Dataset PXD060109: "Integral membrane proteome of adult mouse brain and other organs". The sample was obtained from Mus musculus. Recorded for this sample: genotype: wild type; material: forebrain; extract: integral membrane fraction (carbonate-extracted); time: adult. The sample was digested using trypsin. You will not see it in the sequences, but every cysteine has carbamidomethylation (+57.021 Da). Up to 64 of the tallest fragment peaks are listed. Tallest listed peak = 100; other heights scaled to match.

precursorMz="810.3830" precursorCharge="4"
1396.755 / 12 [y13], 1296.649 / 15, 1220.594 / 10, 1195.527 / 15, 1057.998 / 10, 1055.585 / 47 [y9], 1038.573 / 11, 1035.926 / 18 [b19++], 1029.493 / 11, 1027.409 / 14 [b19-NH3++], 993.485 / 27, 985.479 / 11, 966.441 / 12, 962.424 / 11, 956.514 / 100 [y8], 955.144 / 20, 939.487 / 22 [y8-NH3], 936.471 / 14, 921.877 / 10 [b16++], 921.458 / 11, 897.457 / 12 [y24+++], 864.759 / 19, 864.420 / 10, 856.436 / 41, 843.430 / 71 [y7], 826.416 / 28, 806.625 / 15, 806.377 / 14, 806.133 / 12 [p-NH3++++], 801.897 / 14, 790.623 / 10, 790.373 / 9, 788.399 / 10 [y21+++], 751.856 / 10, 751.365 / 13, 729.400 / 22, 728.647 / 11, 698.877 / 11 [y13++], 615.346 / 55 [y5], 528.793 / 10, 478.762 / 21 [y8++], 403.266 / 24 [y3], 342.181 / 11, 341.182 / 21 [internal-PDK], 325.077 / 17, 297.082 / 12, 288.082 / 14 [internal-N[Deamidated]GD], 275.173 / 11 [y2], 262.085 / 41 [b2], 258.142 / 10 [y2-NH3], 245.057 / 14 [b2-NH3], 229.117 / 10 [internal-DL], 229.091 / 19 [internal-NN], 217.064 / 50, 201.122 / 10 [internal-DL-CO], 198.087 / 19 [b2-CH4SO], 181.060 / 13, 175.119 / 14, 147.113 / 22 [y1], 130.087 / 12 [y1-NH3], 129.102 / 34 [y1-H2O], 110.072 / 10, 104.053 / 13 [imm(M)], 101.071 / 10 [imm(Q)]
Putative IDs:
* M[Oxidation]NN[Deamidated]GDVDLTNDRYSMVGGNLVINNPDKQK 45%
* M[Oxidation]NNGDVDLTN[Deamidated]DRYSMVGGNLVINNPDKQK 30%
The doubt is over which residue is modified.
Observed mass: 3237.503 Da